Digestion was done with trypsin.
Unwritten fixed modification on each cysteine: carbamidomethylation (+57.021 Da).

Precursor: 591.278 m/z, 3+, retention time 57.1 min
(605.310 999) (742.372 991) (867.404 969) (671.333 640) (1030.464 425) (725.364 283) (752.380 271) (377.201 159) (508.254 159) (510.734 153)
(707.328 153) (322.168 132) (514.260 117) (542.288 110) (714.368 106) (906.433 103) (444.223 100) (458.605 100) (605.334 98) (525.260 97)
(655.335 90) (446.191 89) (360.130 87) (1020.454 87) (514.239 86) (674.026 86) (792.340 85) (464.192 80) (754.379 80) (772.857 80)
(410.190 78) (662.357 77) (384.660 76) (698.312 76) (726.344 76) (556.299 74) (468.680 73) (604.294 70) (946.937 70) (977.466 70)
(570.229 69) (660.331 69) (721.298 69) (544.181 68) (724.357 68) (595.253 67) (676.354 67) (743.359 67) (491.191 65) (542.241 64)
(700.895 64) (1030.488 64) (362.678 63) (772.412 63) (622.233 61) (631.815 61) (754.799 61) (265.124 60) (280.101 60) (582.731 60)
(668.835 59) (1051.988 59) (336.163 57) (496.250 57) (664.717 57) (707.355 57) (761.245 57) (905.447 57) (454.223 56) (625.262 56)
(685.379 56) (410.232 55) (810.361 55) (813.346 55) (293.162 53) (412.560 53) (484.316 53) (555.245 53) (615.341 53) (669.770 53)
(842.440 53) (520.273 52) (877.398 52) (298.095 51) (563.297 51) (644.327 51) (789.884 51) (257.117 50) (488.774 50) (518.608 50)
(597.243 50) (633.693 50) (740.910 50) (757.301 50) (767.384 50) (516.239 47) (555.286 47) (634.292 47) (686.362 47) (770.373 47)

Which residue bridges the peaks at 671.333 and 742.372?
The gap amounts to 71.039; the matching residue is alanine (A) at residue mass 71.037.

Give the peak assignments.
y4 = 508.254, y5 = 605.310, y6 = 752.380, y7 = 867.404, y8 = 1030.464, b5 = 542.288, b6 = 671.333, b6++ = 336.163, b7 = 742.372, b8 = 905.447, b9 = 1020.454, b9++ = 510.734, b12++ = 698.312, y9-H2O++ = 542.241, b4-H2O = 410.232, b5-NH3 = 525.260, b7-H2O = 724.357, b7-H2O++ = 362.678, DFPM internal = 491.191

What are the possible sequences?
DLKANEAYDFPMMVK
How sure: 99%

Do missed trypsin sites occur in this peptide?
The peptide has 1, after K3.

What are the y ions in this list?
y4, y5, y6, y7 and y8.

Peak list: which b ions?
b5, b6, b7, b8, b9 and b12.